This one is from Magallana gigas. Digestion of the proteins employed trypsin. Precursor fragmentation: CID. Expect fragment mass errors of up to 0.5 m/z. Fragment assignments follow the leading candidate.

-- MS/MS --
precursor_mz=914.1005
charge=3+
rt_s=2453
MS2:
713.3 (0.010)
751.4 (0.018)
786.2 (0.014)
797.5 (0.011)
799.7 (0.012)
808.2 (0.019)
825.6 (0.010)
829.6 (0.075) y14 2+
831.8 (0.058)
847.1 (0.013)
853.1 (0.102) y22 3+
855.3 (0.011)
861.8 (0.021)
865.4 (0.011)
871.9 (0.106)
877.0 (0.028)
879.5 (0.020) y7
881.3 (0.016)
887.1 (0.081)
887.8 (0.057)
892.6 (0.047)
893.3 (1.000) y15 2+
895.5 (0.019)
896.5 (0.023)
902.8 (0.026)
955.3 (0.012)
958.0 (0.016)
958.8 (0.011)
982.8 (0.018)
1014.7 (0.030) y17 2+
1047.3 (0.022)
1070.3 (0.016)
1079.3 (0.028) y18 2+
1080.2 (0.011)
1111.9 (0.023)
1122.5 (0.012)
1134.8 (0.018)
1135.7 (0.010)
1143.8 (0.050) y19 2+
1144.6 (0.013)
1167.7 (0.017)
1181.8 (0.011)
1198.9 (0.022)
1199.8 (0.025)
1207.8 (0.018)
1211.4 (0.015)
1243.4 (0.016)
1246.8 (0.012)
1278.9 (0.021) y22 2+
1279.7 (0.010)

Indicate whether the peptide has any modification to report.
Yes, modified as follows: oxidation on M12 and oxidation on M22.

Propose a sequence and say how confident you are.
LAAAQEEIEKSM(ox)STLNEKENEM(ox)GR, probability 99%

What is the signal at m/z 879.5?
The ion at m/z 879.5 is y7, corresponding to the last 7 residues (KENEMGR), charge 1+.

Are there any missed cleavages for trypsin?
n = 2; after K10 and K18.

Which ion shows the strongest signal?
The peak at m/z 893.3 belongs to y15 2+, i.e. the last 15 residues (KSMSTLNEKENEMGR), charge 2+.

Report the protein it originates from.
Radixin (CGI_10017309, K1PUJ1), residues 431 to 454; number of other genes with the same peptide: 6.